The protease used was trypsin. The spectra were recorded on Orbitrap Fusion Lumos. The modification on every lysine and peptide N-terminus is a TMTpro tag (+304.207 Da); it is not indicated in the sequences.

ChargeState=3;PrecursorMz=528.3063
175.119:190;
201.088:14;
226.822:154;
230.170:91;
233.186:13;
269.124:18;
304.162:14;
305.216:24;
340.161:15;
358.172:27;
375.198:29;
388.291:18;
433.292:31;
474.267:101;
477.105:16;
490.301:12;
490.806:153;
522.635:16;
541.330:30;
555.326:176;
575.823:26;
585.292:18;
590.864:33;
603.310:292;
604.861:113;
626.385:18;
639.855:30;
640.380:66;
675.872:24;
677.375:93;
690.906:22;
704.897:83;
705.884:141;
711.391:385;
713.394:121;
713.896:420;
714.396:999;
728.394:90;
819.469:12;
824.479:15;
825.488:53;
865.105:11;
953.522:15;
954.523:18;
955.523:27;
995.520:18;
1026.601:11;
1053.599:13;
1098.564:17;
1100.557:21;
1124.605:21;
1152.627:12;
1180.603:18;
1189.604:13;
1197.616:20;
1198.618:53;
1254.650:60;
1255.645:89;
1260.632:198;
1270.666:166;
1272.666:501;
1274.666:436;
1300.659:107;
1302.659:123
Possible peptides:
* QKDEVAER	99%
Calculated monoisotopic mass: 1581.8972 Da; Matched intensity: 23%; Backbone bonds with an ion: 7 of 7; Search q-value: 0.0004
Labelled peaks:
175.119: y1+ +R
304.162: y2+ +E
375.198: y3+ +A
474.267: y4+ +V
603.310: y5+ +E
575.823: y7++ +KD
433.292: b2++ +QK
490.806: b3++ +D
555.326: b4++ +E
604.861: b5++ +V
640.380: b6++ +A
704.897: b7++ +E
358.172: y3-NH3+
522.635: parent-NH3+++
677.375: internal KDE
305.216: tag ion